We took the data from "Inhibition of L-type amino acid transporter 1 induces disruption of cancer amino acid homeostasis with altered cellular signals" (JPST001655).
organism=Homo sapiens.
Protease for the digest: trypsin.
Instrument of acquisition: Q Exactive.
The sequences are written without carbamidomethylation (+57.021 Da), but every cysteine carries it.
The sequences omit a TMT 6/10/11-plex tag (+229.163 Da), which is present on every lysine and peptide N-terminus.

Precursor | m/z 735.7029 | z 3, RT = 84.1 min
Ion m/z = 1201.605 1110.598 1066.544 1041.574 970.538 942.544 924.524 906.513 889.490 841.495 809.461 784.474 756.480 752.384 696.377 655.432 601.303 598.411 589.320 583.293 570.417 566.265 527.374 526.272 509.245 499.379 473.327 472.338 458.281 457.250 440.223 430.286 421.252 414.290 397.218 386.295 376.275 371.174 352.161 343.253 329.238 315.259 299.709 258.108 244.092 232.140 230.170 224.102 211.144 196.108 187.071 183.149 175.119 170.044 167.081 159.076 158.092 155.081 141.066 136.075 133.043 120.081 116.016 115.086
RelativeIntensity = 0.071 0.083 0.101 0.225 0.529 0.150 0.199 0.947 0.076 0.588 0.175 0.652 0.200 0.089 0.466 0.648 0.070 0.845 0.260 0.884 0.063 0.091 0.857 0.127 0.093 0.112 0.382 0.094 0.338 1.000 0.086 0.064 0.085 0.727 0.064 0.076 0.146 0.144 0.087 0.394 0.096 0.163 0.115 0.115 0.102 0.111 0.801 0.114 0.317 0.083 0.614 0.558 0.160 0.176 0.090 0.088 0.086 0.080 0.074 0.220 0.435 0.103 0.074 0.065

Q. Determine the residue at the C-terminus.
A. Arginine (R).

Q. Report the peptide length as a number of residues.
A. Residue count: 20.

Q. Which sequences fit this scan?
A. LALAGEGEACPLLGS(ph)PGAGR
Certainty: high, 99%

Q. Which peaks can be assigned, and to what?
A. {"457.250": "y5", "906.513": "y10-H3PO4", "583.293": "y7-H3PO4", "527.374": "b3", "598.411": "b4", "230.170": "whole tag", "414.290": "b2", "784.474": "b6", "655.432": "b5", "187.071": "int(GE)", "841.495": "b7", "183.149": "int(PL-CO)", "970.538": "b8", "696.377": "y8-H3PO4", "133.043": "imm C(cam)", "343.253": "b1", "211.144": "int(PL)", "1041.574": "b9", "756.480": "a6", "809.461": "y9-H3PO4", "315.259": "a1", "175.119": "y1", "942.544": "a8", "371.174": "int(CPL)", "526.272": "y6-H3PO4", "258.108": "int(AGE)", "499.379": "a3", "232.140": "y2", "244.092": "int(GEG)", "1066.544": "y11-H3PO4", "159.076": "int(GE-CO)", "440.223": "y5-NH3", "158.092": "y1-NH3", "155.081": "int(PG)", "386.295": "a2", "1201.605": "b10", "570.417": "a4"}

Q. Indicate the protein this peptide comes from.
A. Interleukin-17 receptor A (IL17RA, Q96F46), residues 694 to 713.

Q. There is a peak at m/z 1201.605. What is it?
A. The ion observed at m/z 1201.605 is b10. It represents the first 10 residues (LALAGEGEAC), charge 1+.

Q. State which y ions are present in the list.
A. y1, y2 and y5.

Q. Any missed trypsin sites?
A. No missed cleavages.